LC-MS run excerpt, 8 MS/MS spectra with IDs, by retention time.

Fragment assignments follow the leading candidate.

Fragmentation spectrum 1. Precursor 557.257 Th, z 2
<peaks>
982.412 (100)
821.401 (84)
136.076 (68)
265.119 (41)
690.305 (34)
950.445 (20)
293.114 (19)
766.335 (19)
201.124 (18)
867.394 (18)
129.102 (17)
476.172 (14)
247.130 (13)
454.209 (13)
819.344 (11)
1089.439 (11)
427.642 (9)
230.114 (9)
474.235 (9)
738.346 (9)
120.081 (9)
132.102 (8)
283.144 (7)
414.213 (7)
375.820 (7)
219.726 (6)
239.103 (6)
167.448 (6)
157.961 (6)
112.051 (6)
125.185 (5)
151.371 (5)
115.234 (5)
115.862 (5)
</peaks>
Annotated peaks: 132.10 -> y1, 247.13 -> y2, 821.40 -> y7, 950.45 -> y8, 293.11 -> b2, 766.34 -> b6, 867.39 -> b7, 982.41 -> b8, 265.12 -> a2, 738.35 -> a6, 474.24 -> internal ESRT, 136.08 -> imm(Y)
Sequences that fit: {"YESRTETDL": "confident"}

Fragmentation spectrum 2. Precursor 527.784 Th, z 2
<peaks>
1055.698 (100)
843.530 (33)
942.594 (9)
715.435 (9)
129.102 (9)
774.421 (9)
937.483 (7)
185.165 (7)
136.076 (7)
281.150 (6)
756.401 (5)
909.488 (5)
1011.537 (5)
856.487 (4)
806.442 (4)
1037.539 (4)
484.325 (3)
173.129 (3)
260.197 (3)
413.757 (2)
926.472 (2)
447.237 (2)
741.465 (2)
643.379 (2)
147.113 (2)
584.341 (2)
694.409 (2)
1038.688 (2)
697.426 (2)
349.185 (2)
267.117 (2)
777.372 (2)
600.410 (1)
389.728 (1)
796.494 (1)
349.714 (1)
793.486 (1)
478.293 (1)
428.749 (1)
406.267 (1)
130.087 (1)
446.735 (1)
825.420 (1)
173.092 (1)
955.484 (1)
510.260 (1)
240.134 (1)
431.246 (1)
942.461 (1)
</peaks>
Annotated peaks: 281.15 -> y2, 825.42 -> y7, 926.47 -> y8, 643.38 -> b6, 774.42 -> b7, 937.48 -> b8, 909.49 -> a8, 136.08 -> imm(Y)
Sequences that fit: {"KTKEGVMYV": "probable"}
Looks chimeric with: LVKDQVILK (2+, m/z 528.35): 147.11 -> y1, 260.20 -> y2, 584.34 -> b5, 600.41 -> y5, 715.44 -> y6, 796.49 -> b7, 843.53 -> y7

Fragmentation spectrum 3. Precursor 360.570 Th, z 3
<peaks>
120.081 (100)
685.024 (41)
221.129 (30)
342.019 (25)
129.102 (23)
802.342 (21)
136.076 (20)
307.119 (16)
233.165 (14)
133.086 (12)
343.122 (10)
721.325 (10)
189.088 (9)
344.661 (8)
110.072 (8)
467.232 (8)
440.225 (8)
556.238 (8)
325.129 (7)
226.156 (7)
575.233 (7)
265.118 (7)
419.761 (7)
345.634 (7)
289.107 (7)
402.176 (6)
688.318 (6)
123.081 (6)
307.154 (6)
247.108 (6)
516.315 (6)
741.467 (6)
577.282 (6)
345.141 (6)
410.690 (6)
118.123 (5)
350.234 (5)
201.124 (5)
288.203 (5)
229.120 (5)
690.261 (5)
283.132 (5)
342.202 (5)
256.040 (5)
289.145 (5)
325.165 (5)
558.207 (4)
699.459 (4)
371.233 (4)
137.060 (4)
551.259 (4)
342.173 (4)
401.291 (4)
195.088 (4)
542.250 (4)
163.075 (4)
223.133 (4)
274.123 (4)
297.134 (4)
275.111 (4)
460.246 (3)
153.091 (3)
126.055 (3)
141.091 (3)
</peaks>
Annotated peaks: 288.20 -> y2, 401.29 -> y3, 516.32 -> y4, 741.47 -> y6, 371.23 -> y6(2+), 419.76 -> y7(2+)
Sequences that fit: {"KLPPKDLRI": "probable"}

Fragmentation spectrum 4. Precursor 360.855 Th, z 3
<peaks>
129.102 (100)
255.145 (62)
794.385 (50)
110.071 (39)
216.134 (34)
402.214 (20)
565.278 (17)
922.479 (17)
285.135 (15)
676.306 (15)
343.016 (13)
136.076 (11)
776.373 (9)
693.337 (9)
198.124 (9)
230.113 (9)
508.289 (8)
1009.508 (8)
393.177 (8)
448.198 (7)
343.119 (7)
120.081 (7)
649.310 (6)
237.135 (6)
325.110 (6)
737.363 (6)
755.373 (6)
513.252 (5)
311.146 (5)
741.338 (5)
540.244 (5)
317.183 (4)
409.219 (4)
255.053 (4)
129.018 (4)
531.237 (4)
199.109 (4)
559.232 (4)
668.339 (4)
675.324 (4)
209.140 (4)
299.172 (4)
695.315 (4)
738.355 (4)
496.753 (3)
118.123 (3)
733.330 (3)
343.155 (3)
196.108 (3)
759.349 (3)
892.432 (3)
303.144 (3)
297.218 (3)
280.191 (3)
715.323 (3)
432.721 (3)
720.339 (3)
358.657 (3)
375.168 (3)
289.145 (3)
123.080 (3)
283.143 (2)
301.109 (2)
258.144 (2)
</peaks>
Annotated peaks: 255.15 -> y2, 402.21 -> y3, 565.28 -> y4, 283.14 -> y4(2+), 693.34 -> y5, 794.39 -> y6, 922.48 -> y7, 1009.51 -> y8, 237.14 -> y2-H2O, 676.31 -> y5-NH3, 776.37 -> y6-H2O, 198.12 -> internal SK-H2O, 216.13 -> internal SK, 230.11 -> internal TQ, 285.14 -> internal FH, 299.17 -> internal SKT-H2O, 317.18 -> internal SKT, 375.17 -> internal TQY-H2O, 393.18 -> internal TQY, 448.20 -> internal YFH, 540.24 -> internal TQYF, 110.07 -> imm(H), 120.08 -> imm(F), 136.08 -> imm(Y)
Sequences that fit: {"ASKTQYFHV": "confident"}

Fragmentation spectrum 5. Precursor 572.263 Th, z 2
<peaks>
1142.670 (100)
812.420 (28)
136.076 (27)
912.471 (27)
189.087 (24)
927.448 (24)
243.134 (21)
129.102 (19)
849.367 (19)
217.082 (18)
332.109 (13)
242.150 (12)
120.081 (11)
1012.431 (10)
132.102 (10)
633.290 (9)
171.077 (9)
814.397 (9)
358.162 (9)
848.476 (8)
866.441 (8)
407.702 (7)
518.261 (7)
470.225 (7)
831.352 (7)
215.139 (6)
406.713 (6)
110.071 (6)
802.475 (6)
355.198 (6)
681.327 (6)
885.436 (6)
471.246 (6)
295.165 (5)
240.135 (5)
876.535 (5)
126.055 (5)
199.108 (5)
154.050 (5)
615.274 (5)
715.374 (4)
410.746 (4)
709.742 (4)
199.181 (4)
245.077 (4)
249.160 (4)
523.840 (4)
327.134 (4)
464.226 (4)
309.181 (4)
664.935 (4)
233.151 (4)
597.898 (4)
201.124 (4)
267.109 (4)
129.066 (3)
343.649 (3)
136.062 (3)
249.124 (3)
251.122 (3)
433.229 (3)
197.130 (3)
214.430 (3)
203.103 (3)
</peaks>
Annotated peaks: 132.10 -> y1, 295.17 -> y2, 812.42 -> y6, 406.71 -> y6(2+), 927.45 -> y7, 464.23 -> y7(2+), 217.08 -> b2, 332.11 -> b3, 849.37 -> b7, 1012.43 -> b8, 831.35 -> b7-H2O, 189.09 -> a2, 355.20 -> internal PEK, 470.23 -> internal DPEK, 518.26 -> internal PEKY, 681.33 -> internal PEKYY, 136.08 -> imm(Y)
Sequences that fit: {"SEDPEKYYL": "confident"}
Looks chimeric with: IEDLSQQAQL (2+, m/z 572.80): 243.13 -> b2, 358.16 -> b3, 471.25 -> b4, 814.40 -> b7, 885.44 -> b8

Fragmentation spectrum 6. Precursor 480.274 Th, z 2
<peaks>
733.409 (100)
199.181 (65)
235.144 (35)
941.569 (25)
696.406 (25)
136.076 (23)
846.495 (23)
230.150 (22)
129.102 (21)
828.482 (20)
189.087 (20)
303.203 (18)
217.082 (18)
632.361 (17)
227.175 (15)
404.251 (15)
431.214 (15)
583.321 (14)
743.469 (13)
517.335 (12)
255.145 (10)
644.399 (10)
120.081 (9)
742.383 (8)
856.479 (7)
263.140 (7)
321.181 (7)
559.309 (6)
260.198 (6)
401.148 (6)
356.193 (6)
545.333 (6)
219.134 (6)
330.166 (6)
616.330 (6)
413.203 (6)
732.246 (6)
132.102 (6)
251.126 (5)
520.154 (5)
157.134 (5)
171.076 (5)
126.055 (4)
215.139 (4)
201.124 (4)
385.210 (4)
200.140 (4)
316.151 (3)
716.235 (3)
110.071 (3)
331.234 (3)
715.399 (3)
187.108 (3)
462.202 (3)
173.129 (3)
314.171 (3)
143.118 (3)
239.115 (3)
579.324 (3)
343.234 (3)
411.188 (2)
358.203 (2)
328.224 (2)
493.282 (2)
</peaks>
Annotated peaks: 132.10 -> y1, 260.20 -> y2, 331.23 -> y3, 545.33 -> y5, 644.40 -> y6, 743.47 -> y7, 217.08 -> b2, 316.15 -> b3, 189.09 -> a2
Sequences that fit: {"SEVVDVAKL": "probable"}
Looks chimeric with: ILTDITKGV (2+, m/z 480.29): 227.18 -> b2, 303.20 -> y3, 328.22 -> b3, 404.25 -> y4, 517.34 -> y5, 632.36 -> y6, 733.41 -> y7, 846.50 -> y8

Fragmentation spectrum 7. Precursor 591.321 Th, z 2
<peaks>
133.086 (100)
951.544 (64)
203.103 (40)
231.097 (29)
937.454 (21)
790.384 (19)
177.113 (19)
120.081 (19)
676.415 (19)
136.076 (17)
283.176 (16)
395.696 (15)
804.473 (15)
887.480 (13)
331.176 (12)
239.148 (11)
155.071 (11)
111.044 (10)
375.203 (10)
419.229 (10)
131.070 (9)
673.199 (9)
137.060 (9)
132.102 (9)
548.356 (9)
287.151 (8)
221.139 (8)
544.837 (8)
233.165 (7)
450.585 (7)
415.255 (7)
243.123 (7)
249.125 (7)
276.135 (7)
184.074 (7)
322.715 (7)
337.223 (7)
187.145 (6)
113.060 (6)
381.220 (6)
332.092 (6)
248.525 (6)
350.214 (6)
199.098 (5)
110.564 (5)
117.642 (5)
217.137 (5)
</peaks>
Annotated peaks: 132.10 -> y1, 548.36 -> y4, 676.42 -> y5, 804.47 -> y6, 951.54 -> y7, 231.10 -> b2, 790.38 -> b6, 395.70 -> b6(2+), 937.45 -> b7, 203.10 -> a2, 120.08 -> imm(F)
Sequences that fit: {"TEFQQRFIL": "confident"}

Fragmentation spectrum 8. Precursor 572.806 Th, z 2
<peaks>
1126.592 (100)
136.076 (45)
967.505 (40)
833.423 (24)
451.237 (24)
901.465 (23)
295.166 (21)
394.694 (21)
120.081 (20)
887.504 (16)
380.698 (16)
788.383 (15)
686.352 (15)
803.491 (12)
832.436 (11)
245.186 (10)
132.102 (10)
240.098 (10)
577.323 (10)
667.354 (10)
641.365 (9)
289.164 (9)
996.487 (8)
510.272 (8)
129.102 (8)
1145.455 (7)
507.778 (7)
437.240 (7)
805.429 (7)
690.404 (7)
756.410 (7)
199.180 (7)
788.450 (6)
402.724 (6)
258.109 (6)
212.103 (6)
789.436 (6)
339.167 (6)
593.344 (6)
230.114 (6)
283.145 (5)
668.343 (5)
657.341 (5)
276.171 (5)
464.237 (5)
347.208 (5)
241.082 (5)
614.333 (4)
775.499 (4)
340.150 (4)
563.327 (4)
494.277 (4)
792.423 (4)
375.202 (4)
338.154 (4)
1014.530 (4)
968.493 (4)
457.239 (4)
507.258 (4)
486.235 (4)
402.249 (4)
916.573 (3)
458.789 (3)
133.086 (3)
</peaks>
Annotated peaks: 132.10 -> y1, 295.17 -> y2, 641.37 -> y5, 887.50 -> y7, 258.11 -> b2, 507.26 -> b8(2+), 240.10 -> b2-H2O, 241.08 -> b2-NH3, 339.17 -> b3-H2O, 340.15 -> b3-NH3, 486.24 -> b4-H2O, 614.33 -> b5-H2O, 686.35 -> b6-NH3, 832.44 -> b7-H2O, 833.42 -> b7-NH3, 996.49 -> b8-NH3, 230.11 -> a2, 347.21 -> internal FKA, 494.28 -> internal FKAF, 510.27 -> internal KAFY, 120.08 -> imm(F), 136.08 -> imm(Y)
Sequences that fit: {"QEVFKAFYL": "confident"}

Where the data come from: Biological source: Homo sapiens. Conditions of this sample: material: primary tumor tissue (colon); clinical group: colorectal adenocarcinoma; extract: HLA class I peptides (W6/32 immunoprecipitation). No protease digestion was performed before the peptides were measured. Mass spectrometer used: Orbitrap Ascend.